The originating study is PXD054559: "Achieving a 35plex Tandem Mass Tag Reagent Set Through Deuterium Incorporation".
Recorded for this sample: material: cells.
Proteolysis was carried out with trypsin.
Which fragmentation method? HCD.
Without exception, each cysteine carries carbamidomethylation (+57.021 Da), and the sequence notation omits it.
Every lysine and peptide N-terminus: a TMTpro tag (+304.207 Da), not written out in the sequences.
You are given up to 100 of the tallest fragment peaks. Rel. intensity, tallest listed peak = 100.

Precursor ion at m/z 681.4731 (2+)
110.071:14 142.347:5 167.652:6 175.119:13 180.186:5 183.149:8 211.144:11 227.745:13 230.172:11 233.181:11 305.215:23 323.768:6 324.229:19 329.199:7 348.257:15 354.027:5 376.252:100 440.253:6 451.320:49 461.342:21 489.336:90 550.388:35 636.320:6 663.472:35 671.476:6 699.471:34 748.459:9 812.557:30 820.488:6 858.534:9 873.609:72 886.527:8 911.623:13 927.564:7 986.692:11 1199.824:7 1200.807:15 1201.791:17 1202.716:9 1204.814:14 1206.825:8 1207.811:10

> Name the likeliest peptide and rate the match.
ALPIIVK [probable, 90%]

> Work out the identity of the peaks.
y1 = 451.32 | y2 = 550.39 | y3 = 663.47 | y5 = 873.61 | y6 = 986.69 | b1 = 376.25 | b2 = 489.34 | b4 = 699.47 | b5 = 812.56 | b6 = 911.62 | a1 = 348.26 | a2 = 461.34 | a4 = 671.48 | internal-LP-CO = 183.15 | internal-LP = 211.14 | internal-LPI = 324.23 | whole tag = 305.22